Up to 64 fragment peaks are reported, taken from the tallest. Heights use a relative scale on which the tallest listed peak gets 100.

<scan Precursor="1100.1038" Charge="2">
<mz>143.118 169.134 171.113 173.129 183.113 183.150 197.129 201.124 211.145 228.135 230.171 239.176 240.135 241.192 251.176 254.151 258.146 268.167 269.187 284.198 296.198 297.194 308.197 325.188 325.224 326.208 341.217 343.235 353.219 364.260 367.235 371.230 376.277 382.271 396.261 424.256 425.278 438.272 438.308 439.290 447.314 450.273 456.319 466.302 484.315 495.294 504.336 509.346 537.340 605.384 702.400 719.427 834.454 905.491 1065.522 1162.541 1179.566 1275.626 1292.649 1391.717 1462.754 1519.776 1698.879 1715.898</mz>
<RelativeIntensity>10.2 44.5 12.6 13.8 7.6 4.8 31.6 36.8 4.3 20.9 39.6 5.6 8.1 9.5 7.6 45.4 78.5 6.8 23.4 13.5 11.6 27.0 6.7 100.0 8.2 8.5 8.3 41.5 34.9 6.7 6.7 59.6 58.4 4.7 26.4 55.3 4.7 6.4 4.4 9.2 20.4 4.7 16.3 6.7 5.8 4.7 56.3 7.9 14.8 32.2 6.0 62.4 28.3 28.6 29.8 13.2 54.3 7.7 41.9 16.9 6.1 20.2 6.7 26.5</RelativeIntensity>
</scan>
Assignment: ISLGLPVGAVINC[+57.0215]ADNTGAK[+229.1629] (0.99)
PTMs: carbamidomethylation on C13 and a TMT 6/10/11-plex tag on K20
Chemical formula: C92[13C]4H164N25[15N]O30S
Precursor mass error: -0.1 ppm
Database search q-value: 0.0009
Protein's organism: Homo sapiens
Fragment matches: 325.188 int(PVGA) | 258.146 int(SLG) | 719.427 y5 | 371.230 b4 | 376.277 y1 | 504.336 y3 | 424.256 int(PVGAV) | 1179.566 y9 | 254.151 int(PVG) | 169.134 int(PV-CO) | 1292.649 y10 | 343.235 a4 | 230.171 whole tag | 201.124 b2 | 353.219 b4-H2O | 605.384 y4 | 197.129 int(PV) | 1065.522 y8 | 905.491 y7 | 834.454 y6 | 1715.898 y15 | 228.135 int(IN) | 447.314 y2 | 1519.776 y13 | 1391.717 y11 | 456.319 a5 | 537.340 int(PVGAVI) | 173.129 a2 | 284.198 int(LGL) | 1162.541 y9-NH3 | 171.113 int(LG) | 296.198 b3-H2O | 143.118 int(LG-CO) | 341.217 int(GAVI) | 240.135 int(SLG-H2O) | 1275.626 y10-NH3 | 183.113 b2-H2O | 268.167 int(GLP) | 367.235 int(GLPV) | 1698.879 y15-NH3 | 466.302 b5-H2O | 1462.754 y12 | 702.400 y5-NH3 | 484.315 b5 | 183.150 int(LP-CO) | 211.145 int(LP)

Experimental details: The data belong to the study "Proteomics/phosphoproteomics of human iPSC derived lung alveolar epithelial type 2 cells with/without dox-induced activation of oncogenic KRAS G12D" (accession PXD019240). Organism(s): Homo sapiens. Sample conditions: strain: iPSC line with NKX2-1 GFP and SFTPC tdTomato reporters; material: iPSC-derived alveolar epithelial type 2 cells; genotype: doxycycline-inducible KRAS G12D in AAVS1; extract: whole proteome; tmt mix: doxycycline vs vehicle. The peptides come from proteins digested with trypsin. The instrument used was Q Exactive HF-X. Peaks come from MaxQuant's processed lists, in which most multiply charged fragments are given as 1+.